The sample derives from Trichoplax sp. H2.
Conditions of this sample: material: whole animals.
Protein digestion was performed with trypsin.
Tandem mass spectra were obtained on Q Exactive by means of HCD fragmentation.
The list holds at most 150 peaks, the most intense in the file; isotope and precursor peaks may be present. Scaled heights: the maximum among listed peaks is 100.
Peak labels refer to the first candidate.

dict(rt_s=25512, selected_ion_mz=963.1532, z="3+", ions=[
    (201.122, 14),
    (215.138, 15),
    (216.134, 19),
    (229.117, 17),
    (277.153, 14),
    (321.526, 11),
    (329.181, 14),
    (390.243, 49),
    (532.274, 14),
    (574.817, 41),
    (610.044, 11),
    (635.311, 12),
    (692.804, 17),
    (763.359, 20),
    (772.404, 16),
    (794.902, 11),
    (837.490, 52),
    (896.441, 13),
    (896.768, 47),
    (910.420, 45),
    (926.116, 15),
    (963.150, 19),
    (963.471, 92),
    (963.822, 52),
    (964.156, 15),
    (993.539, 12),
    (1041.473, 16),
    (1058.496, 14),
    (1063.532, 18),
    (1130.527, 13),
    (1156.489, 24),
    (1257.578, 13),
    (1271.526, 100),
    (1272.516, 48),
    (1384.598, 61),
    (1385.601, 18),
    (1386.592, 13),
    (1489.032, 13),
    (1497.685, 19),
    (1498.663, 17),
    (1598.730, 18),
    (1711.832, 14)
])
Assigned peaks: 390.243 = y3 | 763.359 = y6 | 910.420 = y7 | 1041.473 = y8 | 1156.489 = y9 | 1271.526 = y10 | 1384.598 = y11 | 692.804 = y11++ | 1497.685 = y12 | 1598.730 = y13 | 1711.832 = y14 | 1058.496 = y17++ | 896.441 = y22+++ | 201.122 = b2 | 772.404 = b7 | 1063.532 = b9 | 532.274 = b9++ | 963.150 = prec+++ | 215.138 = internal LT | 216.134 = internal SK | 229.117 = internal ID | 277.153 = internal YI | 329.181 = internal QTV | 1385.601 = y11 isotope
Rank 1: ISKDQTVQYILTLIDDMFEEDKSR
Confidence in the match: very strong, 99%
Formula: C126H203N31O44S
Theoretical neutral mass: 2886.4321 Da
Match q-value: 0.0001
Protein: V-type proton ATPase subunit H (TRIADDRAFT_36227, B3S152)
Residues the ladder does not order: I1-S2, K3-V7, Q8-Y9, E19-D21, K22-R24